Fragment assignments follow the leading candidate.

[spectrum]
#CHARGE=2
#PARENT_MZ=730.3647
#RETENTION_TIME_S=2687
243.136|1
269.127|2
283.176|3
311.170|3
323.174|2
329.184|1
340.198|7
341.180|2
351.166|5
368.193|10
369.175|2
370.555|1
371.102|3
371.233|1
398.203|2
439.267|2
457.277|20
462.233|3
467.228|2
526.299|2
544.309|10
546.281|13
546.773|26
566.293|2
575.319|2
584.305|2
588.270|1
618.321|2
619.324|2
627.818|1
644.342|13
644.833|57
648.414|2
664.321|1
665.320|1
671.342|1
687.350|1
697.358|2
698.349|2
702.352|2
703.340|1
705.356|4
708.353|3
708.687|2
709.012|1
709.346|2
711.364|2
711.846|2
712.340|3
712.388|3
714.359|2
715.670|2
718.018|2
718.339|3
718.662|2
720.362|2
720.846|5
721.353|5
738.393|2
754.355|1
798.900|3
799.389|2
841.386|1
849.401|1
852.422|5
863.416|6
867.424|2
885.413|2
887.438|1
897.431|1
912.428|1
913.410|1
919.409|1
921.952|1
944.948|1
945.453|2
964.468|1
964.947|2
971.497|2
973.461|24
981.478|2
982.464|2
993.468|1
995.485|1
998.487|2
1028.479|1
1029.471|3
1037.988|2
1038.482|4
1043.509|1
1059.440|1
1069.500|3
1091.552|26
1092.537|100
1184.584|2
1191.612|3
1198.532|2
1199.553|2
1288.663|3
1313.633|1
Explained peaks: 269.127 -> b3 | 311.170 -> NPV internal | 340.198 -> a4 | 351.166 -> b4-NH3 | 368.193 -> b4 | 462.233 -> y3 | 546.773 -> y8++ | 575.319 -> y4 | 644.833 -> y10++ | 720.362 -> y5-H2O | 721.353 -> prec-H2O++ | 738.393 -> y5 | 867.424 -> y6 | 885.413 -> b8 | 981.478 -> b9-NH3 | 995.485 -> y7 | 998.487 -> b9 | 1092.537 -> y8 | 1184.584 -> b10 | 1191.612 -> y9 | 1288.663 -> y10 | 1313.633 -> b11
Top hit: GNPVPQQ[+0.9840]YLWEK
Chance of being right: 90%
Runners-up: GNPVPQ[+0.9840]QYLWEK, probability 10%
Theoretical neutral mass: 1458.7143 Da
Precursor mass error: +0.4 ppm
Intensity explained: 49%
Bond coverage: 10 of 11
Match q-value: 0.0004
Species: Homo sapiens

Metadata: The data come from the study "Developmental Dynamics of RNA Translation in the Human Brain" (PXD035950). Derived from Homo sapiens. Recorded for this sample: material: cerebral cortex; time: adult. Proteolytic enzyme: trypsin. Spectra were acquired by CID fragmentation; the instrument was LTQ Orbitrap Velos.